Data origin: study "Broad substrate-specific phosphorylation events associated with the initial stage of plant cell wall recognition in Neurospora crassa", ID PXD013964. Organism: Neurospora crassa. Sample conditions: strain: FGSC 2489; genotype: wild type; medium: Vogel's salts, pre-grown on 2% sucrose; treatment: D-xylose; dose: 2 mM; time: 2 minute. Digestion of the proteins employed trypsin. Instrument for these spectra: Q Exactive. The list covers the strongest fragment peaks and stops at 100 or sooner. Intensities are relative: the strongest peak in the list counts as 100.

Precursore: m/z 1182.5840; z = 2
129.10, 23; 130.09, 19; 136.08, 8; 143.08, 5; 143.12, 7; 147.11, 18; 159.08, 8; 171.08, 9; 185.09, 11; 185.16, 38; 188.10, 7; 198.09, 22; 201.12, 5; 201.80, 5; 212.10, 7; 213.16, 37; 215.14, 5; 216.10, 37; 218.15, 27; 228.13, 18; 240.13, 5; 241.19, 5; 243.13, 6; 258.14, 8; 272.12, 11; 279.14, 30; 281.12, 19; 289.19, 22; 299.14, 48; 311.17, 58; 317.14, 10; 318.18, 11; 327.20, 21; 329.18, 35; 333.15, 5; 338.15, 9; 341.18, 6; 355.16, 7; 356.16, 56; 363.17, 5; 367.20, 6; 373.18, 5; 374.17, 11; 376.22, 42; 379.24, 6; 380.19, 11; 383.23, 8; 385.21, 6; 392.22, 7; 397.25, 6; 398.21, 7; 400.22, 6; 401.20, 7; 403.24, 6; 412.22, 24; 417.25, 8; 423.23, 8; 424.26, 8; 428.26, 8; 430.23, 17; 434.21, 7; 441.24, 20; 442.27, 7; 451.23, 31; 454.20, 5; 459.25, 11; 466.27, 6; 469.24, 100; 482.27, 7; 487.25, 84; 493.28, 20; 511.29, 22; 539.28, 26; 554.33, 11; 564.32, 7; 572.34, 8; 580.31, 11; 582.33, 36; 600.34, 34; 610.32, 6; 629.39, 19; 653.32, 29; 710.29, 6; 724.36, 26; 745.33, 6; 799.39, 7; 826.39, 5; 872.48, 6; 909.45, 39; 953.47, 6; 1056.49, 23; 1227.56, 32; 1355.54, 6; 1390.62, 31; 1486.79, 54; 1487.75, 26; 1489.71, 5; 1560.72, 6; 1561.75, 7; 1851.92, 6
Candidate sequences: {"VLNTTSTSGIYGNFGQANYSAAK": "99%"}
Mods: none | Calculated monoisotopic mass: 2363.1394 Da | Precursor mass error: +6.0 ppm | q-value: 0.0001 | Protein: Peroxisomal hydratase-dehydrogenase-epimerase (fox-2, Q01373) | Protein positions: 440-462 | Species: Neurospora crassa
Assignments: 129.10 -> y1-H2O | 130.09 -> y1-NH3 | 136.08 -> imm(Y) | 147.11 -> y1 | 185.16 -> a2 | 201.12 -> y2-NH3 | 213.16 -> b2 | 218.15 -> y2 | 240.13 -> internal-SGI-H2O | 258.14 -> internal-SGI | 289.19 -> y3 | 299.14 -> internal-NTT-H2O | 311.17 -> internal-LNT-H2O | 317.14 -> internal-NTT | 327.20 -> b3 | 329.18 -> internal-LNT | 376.22 -> y4 | 428.26 -> b4 | 430.23 -> internal-LNTT | 511.29 -> b5-H2O | 539.28 -> y5 | 653.32 -> y6 | 724.36 -> y7 | 909.45 -> y9 | 1056.49 -> y10 | 1227.56 -> y12 | 1390.62 -> y13 | 1560.72 -> y15